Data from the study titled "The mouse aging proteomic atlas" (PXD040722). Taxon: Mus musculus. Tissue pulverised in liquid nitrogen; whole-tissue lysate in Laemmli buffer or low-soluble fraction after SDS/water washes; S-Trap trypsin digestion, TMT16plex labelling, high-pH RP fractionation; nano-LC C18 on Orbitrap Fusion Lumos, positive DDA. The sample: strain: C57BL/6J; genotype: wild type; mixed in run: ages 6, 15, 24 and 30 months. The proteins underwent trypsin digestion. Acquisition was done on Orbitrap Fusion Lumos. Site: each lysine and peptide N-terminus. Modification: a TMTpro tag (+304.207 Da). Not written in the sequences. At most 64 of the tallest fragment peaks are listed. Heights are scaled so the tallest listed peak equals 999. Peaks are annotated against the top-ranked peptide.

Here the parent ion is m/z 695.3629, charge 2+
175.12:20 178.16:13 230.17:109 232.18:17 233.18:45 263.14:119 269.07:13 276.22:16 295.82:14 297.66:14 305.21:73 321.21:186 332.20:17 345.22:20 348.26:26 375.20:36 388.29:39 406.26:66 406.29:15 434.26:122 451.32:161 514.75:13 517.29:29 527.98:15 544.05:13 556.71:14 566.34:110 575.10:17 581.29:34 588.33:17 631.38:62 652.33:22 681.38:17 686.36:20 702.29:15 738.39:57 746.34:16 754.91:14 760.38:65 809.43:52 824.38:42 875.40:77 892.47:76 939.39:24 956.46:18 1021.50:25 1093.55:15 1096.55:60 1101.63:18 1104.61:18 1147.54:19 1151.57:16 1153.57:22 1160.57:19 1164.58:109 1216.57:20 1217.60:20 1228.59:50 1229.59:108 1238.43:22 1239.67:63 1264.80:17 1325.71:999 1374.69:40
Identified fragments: 451.32 y1+; 434.26 b1+; 566.34 y2+; 875.40 b6-CH4SO+; 892.47 y6-CH4SO+; 305.21 tag ion; 406.26 a1+; 760.38 b5-CH4SO+; 738.39 y4+; 809.43 y5+; 824.38 b5+; 581.29 b2+; 517.29 b2-CH4SO+; 939.39 b6+; 652.33 b3+; 686.36 precursor-H2O++; 956.46 y6+; 588.33 b3-CH4SO+; 681.38 y3+
Match: EM(+15.99)AGDN(+0.98)K
Certainty: 99%
Not ruled out: none close
Mods: oxidation on M2 and deamidation on N6
Share of listed intensity explained: 30%
Bond coverage: 6 of 6
Protein's organism: Mus musculus
Measured neutral mass: 1388.711 Da